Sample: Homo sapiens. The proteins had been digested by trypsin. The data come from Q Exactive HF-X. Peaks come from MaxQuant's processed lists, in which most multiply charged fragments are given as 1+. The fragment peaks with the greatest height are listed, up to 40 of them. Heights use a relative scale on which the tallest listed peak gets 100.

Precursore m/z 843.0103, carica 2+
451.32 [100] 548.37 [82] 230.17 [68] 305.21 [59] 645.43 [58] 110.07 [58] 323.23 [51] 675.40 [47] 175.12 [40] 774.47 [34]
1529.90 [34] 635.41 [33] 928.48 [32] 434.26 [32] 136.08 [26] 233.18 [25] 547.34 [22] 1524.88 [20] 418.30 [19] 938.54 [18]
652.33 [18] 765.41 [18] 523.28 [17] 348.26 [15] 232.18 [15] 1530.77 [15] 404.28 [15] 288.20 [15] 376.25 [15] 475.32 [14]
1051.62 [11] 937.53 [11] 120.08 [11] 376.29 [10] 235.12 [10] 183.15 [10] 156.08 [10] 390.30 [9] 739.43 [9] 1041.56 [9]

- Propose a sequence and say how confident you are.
  [+304.2071]-ELQVYISPK[+304.2071] (99%)

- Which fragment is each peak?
  y1 = 451.32, y2 = 548.37, whole tag = 305.21, b3 = 675.40, b4 = 774.47, y3 = 635.41, b1 = 434.26, Imm-Y = 136.08, b2 = 547.34, b5 = 937.53